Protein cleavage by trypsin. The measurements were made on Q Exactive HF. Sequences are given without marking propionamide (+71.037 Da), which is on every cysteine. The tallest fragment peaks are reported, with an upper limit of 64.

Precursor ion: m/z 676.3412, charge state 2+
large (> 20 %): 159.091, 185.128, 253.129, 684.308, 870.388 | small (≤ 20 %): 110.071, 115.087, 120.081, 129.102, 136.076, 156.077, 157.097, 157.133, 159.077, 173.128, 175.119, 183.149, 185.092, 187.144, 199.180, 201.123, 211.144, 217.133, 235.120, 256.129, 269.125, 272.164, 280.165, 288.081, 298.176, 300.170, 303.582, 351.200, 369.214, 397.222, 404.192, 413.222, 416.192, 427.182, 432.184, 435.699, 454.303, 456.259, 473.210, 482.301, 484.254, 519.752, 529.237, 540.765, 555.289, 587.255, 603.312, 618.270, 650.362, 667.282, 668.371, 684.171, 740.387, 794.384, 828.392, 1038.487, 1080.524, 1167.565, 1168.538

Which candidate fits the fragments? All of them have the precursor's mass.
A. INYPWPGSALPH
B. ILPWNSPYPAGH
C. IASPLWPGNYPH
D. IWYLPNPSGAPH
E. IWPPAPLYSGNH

Result: C, IASPLWPGNYPH. Matched b and y ions by option: 3 for A, 1 for B, 15 for C, 3 for D and 3 for E.

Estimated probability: 99%
Marked peaks: 156.077 y1 | 253.129 y2 | 416.192 y3 | 587.255 y5 | 684.308 y6 | 870.388 y7 | 435.699 y7++ | 1080.524 y9 | 540.765 y9++ | 1167.565 y10 | 185.128 b2 | 272.164 b3 | 369.214 b4 | 482.301 b5 | 668.371 b6 | 235.120 y2-H2O | 667.282 y6-NH3 | 427.182 y7-NH3++ | 351.200 b4-H2O | 650.362 b6-H2O | 157.133 a2 | 454.303 a5 | 157.097 internal-SP-CO | 159.077 internal-AS | 183.149 internal-PL-CO | 185.092 internal-SP | 211.144 internal-PL | 256.129 internal-ASP | 269.125 internal-PGN | 280.165 internal-SPL-H2O | 298.176 internal-SPL | 300.170 internal-LW | 397.222 internal-PLW | 432.184 internal-PGNY | 484.254 internal-SPLW | 529.237 internal-PGNYP | 110.071 imm. H | 136.076 imm. Y | 159.091 imm. W